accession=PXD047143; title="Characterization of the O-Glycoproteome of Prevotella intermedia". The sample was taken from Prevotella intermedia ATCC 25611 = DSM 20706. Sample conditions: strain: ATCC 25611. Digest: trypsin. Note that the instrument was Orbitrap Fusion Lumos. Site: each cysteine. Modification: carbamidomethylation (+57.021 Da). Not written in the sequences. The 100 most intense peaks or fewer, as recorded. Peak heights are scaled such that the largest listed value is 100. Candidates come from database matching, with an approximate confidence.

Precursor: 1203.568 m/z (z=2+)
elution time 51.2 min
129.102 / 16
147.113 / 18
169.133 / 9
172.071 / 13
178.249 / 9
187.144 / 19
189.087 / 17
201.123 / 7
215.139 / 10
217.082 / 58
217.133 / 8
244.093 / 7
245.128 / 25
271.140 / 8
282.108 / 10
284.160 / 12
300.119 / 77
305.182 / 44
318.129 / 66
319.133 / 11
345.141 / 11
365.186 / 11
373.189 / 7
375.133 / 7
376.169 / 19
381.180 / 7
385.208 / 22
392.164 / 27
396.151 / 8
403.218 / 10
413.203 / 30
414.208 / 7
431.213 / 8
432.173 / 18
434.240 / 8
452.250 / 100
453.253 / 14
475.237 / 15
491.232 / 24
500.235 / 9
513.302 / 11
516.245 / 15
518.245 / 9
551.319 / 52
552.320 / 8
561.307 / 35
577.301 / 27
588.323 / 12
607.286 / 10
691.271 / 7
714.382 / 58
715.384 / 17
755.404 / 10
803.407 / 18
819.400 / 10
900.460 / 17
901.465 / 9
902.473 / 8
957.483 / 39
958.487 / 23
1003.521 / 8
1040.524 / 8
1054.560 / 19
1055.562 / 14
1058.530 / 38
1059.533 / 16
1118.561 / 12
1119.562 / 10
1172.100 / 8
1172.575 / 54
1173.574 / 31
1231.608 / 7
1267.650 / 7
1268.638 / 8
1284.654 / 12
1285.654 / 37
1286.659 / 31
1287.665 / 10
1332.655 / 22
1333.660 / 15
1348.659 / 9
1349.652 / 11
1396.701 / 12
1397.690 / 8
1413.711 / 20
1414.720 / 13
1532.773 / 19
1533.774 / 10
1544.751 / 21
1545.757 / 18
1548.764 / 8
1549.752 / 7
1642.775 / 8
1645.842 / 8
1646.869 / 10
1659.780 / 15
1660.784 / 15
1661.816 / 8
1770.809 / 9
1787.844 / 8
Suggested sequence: SETISTQDMQLNTGWYVFGTK - 99%
Calculated mass: 2405.1209 Da
Backbone bonds with an ion: 18 of 20
Precursor neutral mass: 2405.121 Da
Labelled peaks: y1 (147.113), y3 (305.182), y4 (452.250), y5 (551.319), y6 (714.382), y7 (900.460), y8 (957.483), y9 (1058.530), y10 (1172.575), y11 (1285.654), y12 (1413.711), y13 (1544.751), y14 (1659.780), y15 (1787.844), b2 (217.082), b3 (318.129), b4 (431.213), b5 (518.245), y1-H2O (129.102), y4-H2O (434.240), y9-H2O (1040.524), y11-H2O (1267.650), y11-NH3 (1268.638), y15-NH3 (1770.809), b3-H2O (300.119), b4-H2O (413.203), b5-H2O (500.235), a2 (189.087), a4 (403.218), int. TI-CO (187.144), int. IS (201.123), int. TI (215.139), int. QD (244.093), int. TQD (345.141), int. MQL (373.189), int. QDM (375.133), int. STQD (432.173), b3 13C (319.133), b4-H2O 13C (414.208), y4 13C (453.253), y5 13C (552.320), y6 13C (715.384), y7 13C (901.465), y7 13C2 (902.473), y8 13C (958.487), y9 13C (1059.533), y10 13C (1173.574), y11 13C (1286.659), y11 13C2 (1287.665), y12 13C (1414.720), y13 13C (1545.757), y14 13C (1660.784)